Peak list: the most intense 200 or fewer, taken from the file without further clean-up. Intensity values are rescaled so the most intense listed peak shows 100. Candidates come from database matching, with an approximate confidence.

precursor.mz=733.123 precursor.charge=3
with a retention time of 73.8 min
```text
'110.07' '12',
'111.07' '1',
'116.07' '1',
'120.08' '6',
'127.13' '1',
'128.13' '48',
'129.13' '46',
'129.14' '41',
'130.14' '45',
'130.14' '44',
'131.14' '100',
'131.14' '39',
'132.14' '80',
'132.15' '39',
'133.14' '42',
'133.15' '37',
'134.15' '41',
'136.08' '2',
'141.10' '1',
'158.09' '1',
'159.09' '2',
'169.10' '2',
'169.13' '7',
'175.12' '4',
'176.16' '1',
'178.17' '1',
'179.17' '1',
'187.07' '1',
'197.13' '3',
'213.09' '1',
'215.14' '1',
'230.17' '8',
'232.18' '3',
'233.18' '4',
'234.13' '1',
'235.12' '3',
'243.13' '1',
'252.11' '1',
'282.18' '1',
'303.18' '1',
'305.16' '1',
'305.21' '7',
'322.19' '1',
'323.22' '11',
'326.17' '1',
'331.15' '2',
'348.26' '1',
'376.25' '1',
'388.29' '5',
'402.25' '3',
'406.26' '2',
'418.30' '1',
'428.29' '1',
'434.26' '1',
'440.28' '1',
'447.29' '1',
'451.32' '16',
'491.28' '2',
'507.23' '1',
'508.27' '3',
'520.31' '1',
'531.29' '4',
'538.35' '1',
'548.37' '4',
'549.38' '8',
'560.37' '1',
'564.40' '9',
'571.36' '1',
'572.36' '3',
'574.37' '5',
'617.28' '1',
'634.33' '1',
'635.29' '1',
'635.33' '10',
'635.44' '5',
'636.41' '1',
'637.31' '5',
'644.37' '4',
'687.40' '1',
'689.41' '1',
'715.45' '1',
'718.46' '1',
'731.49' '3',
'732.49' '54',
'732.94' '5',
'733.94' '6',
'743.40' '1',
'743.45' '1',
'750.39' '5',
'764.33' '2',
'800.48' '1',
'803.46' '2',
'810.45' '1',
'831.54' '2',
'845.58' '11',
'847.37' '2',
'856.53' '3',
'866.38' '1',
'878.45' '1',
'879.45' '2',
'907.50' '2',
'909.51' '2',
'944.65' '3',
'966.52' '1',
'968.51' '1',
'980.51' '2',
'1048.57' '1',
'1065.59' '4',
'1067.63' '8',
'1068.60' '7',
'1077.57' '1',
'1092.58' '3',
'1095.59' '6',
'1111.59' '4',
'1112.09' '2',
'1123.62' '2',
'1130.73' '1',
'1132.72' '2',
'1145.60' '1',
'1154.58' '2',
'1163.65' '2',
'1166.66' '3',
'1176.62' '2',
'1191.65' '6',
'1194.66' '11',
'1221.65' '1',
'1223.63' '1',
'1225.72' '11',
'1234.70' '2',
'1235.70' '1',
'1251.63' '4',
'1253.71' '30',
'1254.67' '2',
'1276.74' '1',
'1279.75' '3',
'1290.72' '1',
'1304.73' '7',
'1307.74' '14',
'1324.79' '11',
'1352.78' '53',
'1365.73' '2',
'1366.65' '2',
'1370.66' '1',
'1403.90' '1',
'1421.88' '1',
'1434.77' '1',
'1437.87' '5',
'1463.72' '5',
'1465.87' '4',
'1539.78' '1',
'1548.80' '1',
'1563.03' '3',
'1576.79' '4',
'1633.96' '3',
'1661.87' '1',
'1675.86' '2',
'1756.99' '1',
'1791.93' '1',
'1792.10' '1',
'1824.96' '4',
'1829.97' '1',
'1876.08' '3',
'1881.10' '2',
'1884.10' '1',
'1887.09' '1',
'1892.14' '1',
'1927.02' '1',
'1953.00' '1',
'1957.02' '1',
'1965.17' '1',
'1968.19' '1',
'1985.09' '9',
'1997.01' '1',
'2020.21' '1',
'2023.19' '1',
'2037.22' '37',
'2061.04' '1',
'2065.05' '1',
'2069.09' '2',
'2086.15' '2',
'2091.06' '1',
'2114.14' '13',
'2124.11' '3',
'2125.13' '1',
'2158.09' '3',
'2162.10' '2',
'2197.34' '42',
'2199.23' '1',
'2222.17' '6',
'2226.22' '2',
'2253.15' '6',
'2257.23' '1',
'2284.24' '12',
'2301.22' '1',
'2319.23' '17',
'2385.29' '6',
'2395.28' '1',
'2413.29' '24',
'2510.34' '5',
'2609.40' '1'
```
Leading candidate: [+304.2071]-TNDK[+304.2071]WVIPALK[+304.2071]
P(correct): 0.99
Modifications: a TMTpro tag on the N-terminus, a TMTpro tag on K4 and a TMTpro tag on K11; Monoisotopic mass: 2196.3452 Da; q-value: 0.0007; Protein's organism: Rattus norvegicus; Residues whose order the peaks leave open: none
Peak assignments: 127.13 tag reporter | 128.13 tag reporter | 129.13 tag reporter | 129.14 tag reporter | 130.14 tag reporter | 130.14 tag reporter | 131.14 tag reporter | 131.14 tag reporter | 132.14 tag reporter | 132.15 tag reporter | 133.14 tag reporter | 133.15 tag reporter | 134.15 tag reporter | 159.09 imm W | 282.18 int. IPA | 305.21 intact tag | 406.26 b1 | 451.32 y1 | 520.31 b2 | 564.40 y2 | 635.33 b3 | 635.44 y3 | 718.46 int. K[+304.2071]WV | 831.54 int. K[+304.2071]WVI | 845.58 y5 | 944.65 y6 | 1067.63 b4 | 1130.73 y7 | 1225.72 a5 | 1253.71 b5 | 1324.79 a6 | 1352.78 b6 | 1437.87 a7 | 1465.87 b7 | 1563.03 y8 | 1633.96 b9 | 1792.10 y10 | 2197.34 precursor

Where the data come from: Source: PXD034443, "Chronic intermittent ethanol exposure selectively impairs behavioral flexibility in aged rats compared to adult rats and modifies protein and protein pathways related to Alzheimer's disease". Organism: Rattus norvegicus. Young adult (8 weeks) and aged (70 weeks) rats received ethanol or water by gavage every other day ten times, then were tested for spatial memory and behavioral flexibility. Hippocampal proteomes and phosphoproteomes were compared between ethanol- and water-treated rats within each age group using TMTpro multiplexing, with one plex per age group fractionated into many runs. Sample conditions: material: hippocampus; time: aged (70 weeks old at start); tmt mix: ethanol gavage and water gavage rats; fraction: 19. Protease used: trypsin. Source instrument: Q Exactive HF.